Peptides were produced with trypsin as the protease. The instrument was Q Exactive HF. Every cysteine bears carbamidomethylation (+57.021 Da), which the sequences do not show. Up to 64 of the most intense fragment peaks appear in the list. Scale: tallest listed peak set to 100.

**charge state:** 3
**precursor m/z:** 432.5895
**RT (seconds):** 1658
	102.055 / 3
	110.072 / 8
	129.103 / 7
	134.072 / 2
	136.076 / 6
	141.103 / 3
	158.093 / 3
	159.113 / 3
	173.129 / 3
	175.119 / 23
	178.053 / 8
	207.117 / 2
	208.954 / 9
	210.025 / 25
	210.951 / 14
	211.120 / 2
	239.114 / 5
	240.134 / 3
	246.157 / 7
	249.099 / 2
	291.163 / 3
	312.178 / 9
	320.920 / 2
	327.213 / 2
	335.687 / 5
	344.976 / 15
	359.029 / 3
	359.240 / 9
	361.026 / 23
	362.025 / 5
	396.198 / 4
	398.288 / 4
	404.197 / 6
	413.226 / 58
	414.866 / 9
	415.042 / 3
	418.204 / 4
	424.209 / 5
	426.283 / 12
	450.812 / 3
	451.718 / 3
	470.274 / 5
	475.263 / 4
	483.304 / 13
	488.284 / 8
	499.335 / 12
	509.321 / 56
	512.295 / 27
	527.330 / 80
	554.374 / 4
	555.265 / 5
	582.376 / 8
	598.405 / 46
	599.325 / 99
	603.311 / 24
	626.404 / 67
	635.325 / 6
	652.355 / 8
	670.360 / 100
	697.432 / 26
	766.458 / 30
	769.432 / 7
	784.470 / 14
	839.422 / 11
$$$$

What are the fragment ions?
175.119 (y1 +R), 312.178 (y2 +H), 413.226 (y3 +T), 207.117 (y3++), 512.295 (y4 +V), 599.325 (y5 +S), 670.360 (y6 +A), 335.687 (y6++), 769.432 (y7 +V), 327.213 (b3 +ARV), 426.283 (b4 +V), 527.330 (b5 +T), 626.404 (b6 +V), 697.432 (b7 +A), 784.470 (b8 +S), 158.093 (y1-NH3), 396.198 (y3-NH3), 291.163 (y5-H2O++), 652.355 (y6-H2O), 211.120 (b2-NH3), 509.321 (b5-H2O), 766.458 (b8-H2O), 398.288 (a4), 499.335 (a5), 598.405 (a6), 239.114 (internal-TH), 110.072 (imm(H))

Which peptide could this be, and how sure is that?
ARVVTVASVTHR (secure)

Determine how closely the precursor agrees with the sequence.
-0.2 ppm, based on a calculated m/z of 432.5896.

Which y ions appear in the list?
y1, y2, y3, y4, y5, y6 and y7.